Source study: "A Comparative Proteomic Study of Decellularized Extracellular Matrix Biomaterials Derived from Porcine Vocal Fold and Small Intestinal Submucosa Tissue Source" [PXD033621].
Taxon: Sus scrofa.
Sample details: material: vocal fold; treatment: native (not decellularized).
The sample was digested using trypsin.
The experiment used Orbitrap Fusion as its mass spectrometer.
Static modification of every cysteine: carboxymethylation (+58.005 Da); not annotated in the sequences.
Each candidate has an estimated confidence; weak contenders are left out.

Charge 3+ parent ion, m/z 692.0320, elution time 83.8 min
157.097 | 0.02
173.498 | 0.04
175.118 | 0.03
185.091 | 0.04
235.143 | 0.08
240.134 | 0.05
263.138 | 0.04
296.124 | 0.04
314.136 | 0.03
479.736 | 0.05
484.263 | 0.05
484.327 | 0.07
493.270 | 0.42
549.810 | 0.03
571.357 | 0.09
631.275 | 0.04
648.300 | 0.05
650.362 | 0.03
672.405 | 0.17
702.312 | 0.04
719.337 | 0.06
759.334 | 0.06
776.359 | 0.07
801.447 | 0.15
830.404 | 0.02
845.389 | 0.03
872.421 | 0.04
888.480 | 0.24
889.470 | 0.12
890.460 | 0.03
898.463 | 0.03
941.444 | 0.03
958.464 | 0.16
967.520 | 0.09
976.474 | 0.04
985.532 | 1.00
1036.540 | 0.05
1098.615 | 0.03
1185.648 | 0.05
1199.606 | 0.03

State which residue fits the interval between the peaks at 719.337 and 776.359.
The interval measures 57.022 and matches glycine (G), residue mass 57.021.

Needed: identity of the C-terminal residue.
It is arginine (R).

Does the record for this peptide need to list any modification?
None.

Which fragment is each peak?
{"y1 +R": 175.118, "y4 +PLV": 484.327, "y5 +S": 571.357, "y6 +T": 672.405, "y7 +E": 801.447, "y8 +S": 888.480, "y9 +P": 985.532, "y9 2+": 493.270, "y10 +L": 1098.615, "y10 2+": 549.810, "y11 +S": 1185.648, "b2 +VY": 263.138, "b6": 648.300, "b7 +A": 719.337, "b8 +G": 776.359, "b10 +LS": 976.474, "y9-H2O": 967.520, "y9-H2O 2+": 484.263, "b6-NH3": 631.275, "b7-NH3": 702.312, "b8-NH3": 759.334, "b9-NH3": 872.421, "b10-H2O": 958.464, "a2": 235.143, "internal PS-CO": 157.097, "internal PS": 185.091, "internal PSE-H2O": 296.124, "internal PSE": 314.136}

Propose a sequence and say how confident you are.
VYAENAAGLSLPSETSPLVR
Posterior probability: 99%